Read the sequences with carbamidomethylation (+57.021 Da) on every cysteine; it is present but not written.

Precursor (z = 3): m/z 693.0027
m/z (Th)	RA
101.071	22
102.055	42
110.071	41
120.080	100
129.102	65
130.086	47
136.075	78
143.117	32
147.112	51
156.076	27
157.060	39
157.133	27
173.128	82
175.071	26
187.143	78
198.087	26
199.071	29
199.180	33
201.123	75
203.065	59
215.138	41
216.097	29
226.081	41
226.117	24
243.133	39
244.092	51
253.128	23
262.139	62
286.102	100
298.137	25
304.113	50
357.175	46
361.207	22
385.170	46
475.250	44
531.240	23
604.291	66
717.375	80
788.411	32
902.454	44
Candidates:
- SDTVQSLSDLENAIENVDK 99%
Mods: none | Bonds covered: 11 of 18 | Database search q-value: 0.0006 | Source protein: BMA-UCR-1 (bma-ucr-1, A0A0K0JET7) | Location: 416-434 | Protein's organism: Brugia malayi | Precursor neutral mass: 2075.986 Da | Specificity: one end was not made by the enzyme | Order not fixed by the main ion series: S1-D2, V4-Q5, S6-E11
Peak identities: 101.071 is Imm-Q, 102.055 is Imm-E, 129.102 is y(1)-H2O+, 130.086 is y(1)-NH3+, 147.112 is y(1)+, 173.128 is internal TV-CO, 175.071 is a(2)+, 198.087 is internal QS-H2O, 201.123 is internal TV, 203.065 is b(2)+, 215.138 is internal LE-CO, 216.097 is internal QS, 226.081 is internal EN-H2O, 243.133 is internal LE, 244.092 is internal EN, 262.139 is y(2)+, 286.102 is b(3)-H2O+, 304.113 is b(3)+, 357.175 is internal LEN, 361.207 is y(3)+, 385.170 is b(4)-H2O+, 475.250 is y(4)+, 531.240 is b(5)+, 604.291 is y(5)+, 717.375 is y(6)+, 788.411 is y(7)+, 902.454 is y(8)+

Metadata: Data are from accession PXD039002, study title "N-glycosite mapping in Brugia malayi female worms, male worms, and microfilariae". The sample was taken from Brugia malayi. The sample: material: microfilariae; time: microfilariae; treatment: PNGase F deglycosylation in 18O water; extract: total tryptic peptides (no enrichment). The protease here was trypsin. Peptides were fragmented with HCD and the spectra were recorded on Q Exactive.